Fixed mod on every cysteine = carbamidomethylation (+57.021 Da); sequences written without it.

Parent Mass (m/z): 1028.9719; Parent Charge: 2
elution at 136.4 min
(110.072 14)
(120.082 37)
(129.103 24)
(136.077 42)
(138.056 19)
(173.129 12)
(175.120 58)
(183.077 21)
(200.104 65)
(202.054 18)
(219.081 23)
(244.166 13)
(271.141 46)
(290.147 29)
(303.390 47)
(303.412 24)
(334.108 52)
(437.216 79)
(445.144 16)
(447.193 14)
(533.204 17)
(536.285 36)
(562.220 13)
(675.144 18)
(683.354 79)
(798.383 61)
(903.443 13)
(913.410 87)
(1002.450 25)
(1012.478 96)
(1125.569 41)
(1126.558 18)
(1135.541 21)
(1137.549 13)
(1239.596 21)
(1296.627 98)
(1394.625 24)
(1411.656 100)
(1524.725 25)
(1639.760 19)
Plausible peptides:
1) AQAM[Oxidation]DLDGNLVDDFVFDR: 99%
Theoretical neutral mass: 2055.9208 Da
Mass error: +4.1 ppm
Share of listed intensity explained: 75%
Bond coverage: 16 of 17
Measured neutral mass: 2055.929 Da
Explained peaks:
- y_1+, 175.120
- y_2+, 290.147
- y_3+, 437.216
- y_4+, 536.285
- y_5+, 683.354
- y_6+, 798.383
- y_7+, 913.410
- y_8+, 1012.478
- y_9+, 1125.569
- y_10+, 1239.596
- y_11+, 1296.627
- y_12+, 1411.656
- y_14+, 1639.760
- b_2+, 200.104
- b_3+, 271.141
- b_5+, 533.204
- y_12-NH3+, 1394.625
- b_2-NH3+, 183.077
- int AM[Oxidation], 219.081
- int AM[Oxidation]D, 334.108
- int AM[Oxidation]DL, 447.193
- F immonium, 120.082

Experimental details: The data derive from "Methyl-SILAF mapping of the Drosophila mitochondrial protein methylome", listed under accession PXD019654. The sample comes from Drosophila melanogaster. Peptides were produced with trypsin as the protease. Fragmentation technique: HCD.